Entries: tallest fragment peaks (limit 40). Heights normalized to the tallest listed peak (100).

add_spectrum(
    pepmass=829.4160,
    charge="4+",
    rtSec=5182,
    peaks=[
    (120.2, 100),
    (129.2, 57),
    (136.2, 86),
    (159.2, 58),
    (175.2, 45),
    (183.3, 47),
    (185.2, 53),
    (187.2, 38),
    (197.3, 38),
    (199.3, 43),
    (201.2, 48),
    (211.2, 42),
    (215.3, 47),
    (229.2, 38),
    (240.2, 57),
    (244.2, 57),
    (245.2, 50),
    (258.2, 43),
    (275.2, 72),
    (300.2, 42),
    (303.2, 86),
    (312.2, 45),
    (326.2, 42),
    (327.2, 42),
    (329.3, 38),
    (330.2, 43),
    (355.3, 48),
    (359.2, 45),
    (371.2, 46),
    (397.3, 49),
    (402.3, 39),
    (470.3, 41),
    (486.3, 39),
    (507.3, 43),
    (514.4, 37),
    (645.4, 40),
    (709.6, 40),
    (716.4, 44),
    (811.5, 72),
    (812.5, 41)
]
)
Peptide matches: {"EPGLAGAILDEADIYC(+57.02)GIIADGLHVDYANIR": "60%"}
Measured neutral mass: 3313.635 Da
Marked peaks: {"immonium Y": 136.2, "y1": 175.2, "b4": 397.3, "y3": 402.3}

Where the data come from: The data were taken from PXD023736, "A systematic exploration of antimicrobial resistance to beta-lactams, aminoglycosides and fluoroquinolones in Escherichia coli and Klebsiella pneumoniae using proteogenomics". In terms of species, the sample is from Escherichia coli. Experimental condition: material: cell pellet; medium: Mueller-Hinton II broth; time: overnight culture. The peptides result from digestion with trypsin. Acquisition details: instrument Orbitrap Fusion Lumos, fragmentation HCD. Fragment tolerance: 0.5 m/z.